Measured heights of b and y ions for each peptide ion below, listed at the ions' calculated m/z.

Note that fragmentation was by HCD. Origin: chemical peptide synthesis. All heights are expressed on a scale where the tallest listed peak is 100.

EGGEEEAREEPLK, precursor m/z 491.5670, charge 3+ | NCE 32
147.113	36	y1
187.071	36	b2
244.093	5	b3
260.197	3	y2
357.250	19	y3
386.222	6	y6^2
421.740	39	y7^2
486.261	47	y8^2
550.783	100	y9^2
615.304	21	y10^2
643.815	30	y11^2
672.326	20	y12^2

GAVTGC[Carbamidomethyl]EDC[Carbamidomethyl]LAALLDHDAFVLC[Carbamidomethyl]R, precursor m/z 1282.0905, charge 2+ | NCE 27
175.119	30	y1
228.134	8	b3
329.182	16	b4
335.150	34	y2
386.203	3	b5
448.234	68	y3
546.234	7	b6
547.302	35	y4
675.277	11	b7
694.370	35	y5
765.408	78	y6
790.304	32	b8
880.435	49	y7
887.442	30	y15^2
944.956	12	y16^2
950.334	11	b9
1009.477	13	y17^2
1017.493	92	y8
1063.418	25	b10
1089.492	23	y18^2
1118.003	38	y19^2
1132.520	97	y9
1134.455	33	b11
1168.527	74	y20^2
1205.493	32	b12
1218.061	25	y21^2
1245.604	100	y10
1253.580	10	y22^2
1318.577	27	b13
1358.688	74	y11
1429.726	72	y12
1500.763	63	y13
1546.688	12	b15
1613.847	16	y14
1683.746	8	b16
1773.877	23	y15
1798.773	23	b17
1869.811	6	b18
1888.904	9	y16

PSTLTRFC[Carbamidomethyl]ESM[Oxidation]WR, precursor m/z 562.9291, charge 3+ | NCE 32
175.119	7	y1
185.092	11	b2
286.140	2	b3
361.198	2	y2
595.266	5	y4
644.782	10	y9^2
701.324	17	y10^2
751.848	42	y11^2
795.364	100	y12^2

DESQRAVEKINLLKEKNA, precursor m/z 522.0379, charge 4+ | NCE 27
204.098	2	y2
245.077	18	b2
295.169	1	y5^2
308.638	2	b5^2
332.193	1	y3
344.156	3	b6^2
351.711	1	y6^2
390.912	2	y10^3
393.691	1	b7^2
461.235	2	y4
465.274	1	y8^2
466.949	1	y12^3
542.661	3	y14^3
585.348	10	y15^3
585.864	5	y10^2
589.330	10	y5
614.358	100	y16^3
628.018	5	b16^3
635.823	3	b11^2
650.385	9	y11^2
657.372	6	y17^3
666.032	2	b17^3
687.306	3	b6
692.365	4	b12^2
699.919	2	y12^2
702.414	2	y6
786.374	2	b7
915.417	2	b8
929.541	1	y8

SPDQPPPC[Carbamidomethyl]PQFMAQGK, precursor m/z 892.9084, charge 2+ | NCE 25
185.092	1	b2
204.134	2	y2
300.119	4	b3
403.230	2	y4
428.178	48	b4
525.230	14	b5
534.270	2	y5
582.270	1	y10^2
630.797	7	y11^2
679.323	100	y12^2
681.339	2	y6
743.352	4	y13^2
849.392	2	y15^2
879.367	3	b8
906.450	8	y8
1104.478	2	b10
1163.534	8	y10
1260.586	30	y11
1357.639	47	y12
1382.587	1	b12

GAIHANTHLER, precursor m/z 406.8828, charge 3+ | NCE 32
129.066	12	b2
175.119	44	y1
277.656	17	y4^2
304.162	14	y2
328.180	9	y5^2
379.209	4	b4
385.201	6	y6^2
401.701	5	b8^2
417.246	47	y3
420.720	40	y7^2
489.249	100	y8^2
545.791	8	y9^2
554.305	19	y4
564.289	7	b6
655.352	10	y5
665.337	5	b7
769.395	27	y6
840.432	27	y7

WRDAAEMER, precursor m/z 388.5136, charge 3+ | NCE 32
175.119	92	y1
218.105	3	y3^2
229.611	5	b3^2
265.130	5	b4^2
304.162	53	y2
343.188	7	b2
435.202	100	y3
458.215	56	b3
489.227	16	y8^2
529.252	56	b4
564.245	67	y4
600.289	56	b5
635.282	8	y5
706.319	3	y6
729.331	14	b6

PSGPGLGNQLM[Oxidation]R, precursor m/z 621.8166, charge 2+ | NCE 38
175.119	44	y1
185.092	59	b2
242.114	51	b3
322.154	21	y2
339.166	12	b4
396.188	14	b5
424.226	3	y7^2
435.238	18	y3
501.263	64	y9^2
509.272	12	b6
529.774	15	y10^2
563.297	12	y4
566.293	3	b7
573.290	2	y11^2
677.340	19	y5
680.336	6	b8
734.361	100	y6
808.395	2	b9
847.445	19	y7
904.467	42	y8
921.479	3	b10
1001.520	16	y9
1058.541	19	y10
1145.573	24	y11

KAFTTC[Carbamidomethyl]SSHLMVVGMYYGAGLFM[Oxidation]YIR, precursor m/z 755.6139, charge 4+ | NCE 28
175.119	39	y1
288.203	6	y2
373.189	19	y5^2
451.266	16	y3
458.241	6	y7^2
493.760	11	y8^2
522.271	17	y9^2
598.302	26	y4
603.802	12	y10^2
632.794	14	b11^2
678.648	11	b18^3
682.328	27	b12^2
731.863	18	b13^2
745.370	85	y5
760.373	81	b14^2
825.894	87	b15^2
858.454	23	y6
907.425	100	b16^2
915.476	65	y7
986.513	18	y8
988.957	16	b17^2
1017.468	16	b18^2
1043.534	46	y9
1081.497	26	b20^2